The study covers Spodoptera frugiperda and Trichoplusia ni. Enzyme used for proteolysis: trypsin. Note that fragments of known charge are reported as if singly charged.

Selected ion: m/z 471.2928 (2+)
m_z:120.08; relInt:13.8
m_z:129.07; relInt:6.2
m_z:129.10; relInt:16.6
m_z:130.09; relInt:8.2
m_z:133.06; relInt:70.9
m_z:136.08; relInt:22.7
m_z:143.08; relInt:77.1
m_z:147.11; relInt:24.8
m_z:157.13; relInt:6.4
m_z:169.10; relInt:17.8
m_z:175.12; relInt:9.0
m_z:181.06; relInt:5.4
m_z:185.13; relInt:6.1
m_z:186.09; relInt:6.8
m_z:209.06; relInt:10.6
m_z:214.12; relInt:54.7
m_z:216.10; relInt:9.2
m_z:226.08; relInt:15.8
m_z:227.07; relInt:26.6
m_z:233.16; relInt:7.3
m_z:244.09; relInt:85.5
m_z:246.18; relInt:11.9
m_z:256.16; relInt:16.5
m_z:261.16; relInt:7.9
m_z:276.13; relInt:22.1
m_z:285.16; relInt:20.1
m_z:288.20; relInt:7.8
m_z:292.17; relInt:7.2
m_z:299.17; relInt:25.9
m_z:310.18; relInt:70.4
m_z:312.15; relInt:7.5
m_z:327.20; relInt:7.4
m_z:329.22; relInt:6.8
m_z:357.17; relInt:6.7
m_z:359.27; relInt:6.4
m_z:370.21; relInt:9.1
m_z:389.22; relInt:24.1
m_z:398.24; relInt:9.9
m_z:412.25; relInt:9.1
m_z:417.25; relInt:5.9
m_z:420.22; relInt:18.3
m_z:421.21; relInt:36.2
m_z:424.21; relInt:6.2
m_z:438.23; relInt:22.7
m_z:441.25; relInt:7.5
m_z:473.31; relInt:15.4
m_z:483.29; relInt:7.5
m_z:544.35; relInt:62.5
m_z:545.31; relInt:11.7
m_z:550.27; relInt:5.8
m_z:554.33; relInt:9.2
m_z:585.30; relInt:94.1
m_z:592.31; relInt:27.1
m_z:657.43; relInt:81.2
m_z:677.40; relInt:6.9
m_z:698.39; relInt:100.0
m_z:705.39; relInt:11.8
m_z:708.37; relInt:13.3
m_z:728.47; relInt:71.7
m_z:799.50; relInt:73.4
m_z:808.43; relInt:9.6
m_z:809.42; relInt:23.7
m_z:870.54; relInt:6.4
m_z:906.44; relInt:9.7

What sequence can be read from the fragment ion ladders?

The precursor has m/z 471.2928 and charge 2+, which gives a neutral mass of 940.571 Da.

From the C-terminus, the y series, with water plus one proton (19.018) as its origin:
y1 147.11: +128.09 = K
y2 246.18: +99.07 = V
y3 359.27: +113.09 = L/I
y4 473.31: +114.04 = N
y5 544.35: +71.04 = A
y6 657.43: +113.08 = L/I
y7 728.47: +71.04 = A
y8 799.50: +71.03 = A
y9 870.54: +71.04 = A
MH+ - last y ion: 71.04 = A

From a start of one proton (1.007), the b ions read from the N-terminal end:
b2 143.08: +142.07 = tentatively A + A
b3 214.12: +71.04 = A
b4 285.16: +71.04 = A
b5 398.24: +113.08 = L/I

The peptide comes out as AAAAIANIVK, calculated mass 940.571 Da. The steps do not tell L from I, so the letters chosen there are not shown by the ladders.

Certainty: high, 99%
Assignments:
y1-H2O: 129.10
y1-NH3: 130.09
b2: 143.08
y1: 147.11
b3: 214.12
y2: 246.18
b4: 285.16
internal IAN: 299.17
internal NIV: 327.20
y6++: 329.22
y3: 359.27
b5: 398.24
internal IANI: 412.25
y4: 473.31
y5: 544.35
y6: 657.43
y7: 728.47
y8: 799.50
y9: 870.54